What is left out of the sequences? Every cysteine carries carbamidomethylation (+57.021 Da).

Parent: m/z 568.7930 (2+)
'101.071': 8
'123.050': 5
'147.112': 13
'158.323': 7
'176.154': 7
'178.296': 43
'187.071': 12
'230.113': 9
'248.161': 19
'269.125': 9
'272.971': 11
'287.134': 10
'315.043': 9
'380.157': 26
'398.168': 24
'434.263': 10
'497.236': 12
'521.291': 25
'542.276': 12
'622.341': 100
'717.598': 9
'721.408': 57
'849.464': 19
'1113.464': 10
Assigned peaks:
ion	m/z
immonium Q	101.071
y1	147.112
b2	187.071
int(TQ)	230.113
y2	248.161
int(GTQ-H2O)	269.125
int(GTQ)	287.134
b4-H2O	398.168
y4	434.263
b5-H2O	497.236
y5	521.291
y6	622.341
y7	721.408
y8	849.464
Peptide: EGTQVTSSVTK
Assignment confidence: 99%
Mods: none; Formula: C46H81N13O20; Monoisotopic mass: 1135.5721 Da; Bond coverage: 8 of 10; Measured neutral mass: 1135.571 Da; Order taken from the database: E1-G2, S8-V9

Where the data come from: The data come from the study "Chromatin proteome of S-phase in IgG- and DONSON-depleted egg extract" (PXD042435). In terms of species, the sample is from Xenopus laevis. Sample details: material: egg extract replicating chromatin; fraction: band 06. Proteins were digested with trypsin. The peptides were measured on Orbitrap Fusion Lumos.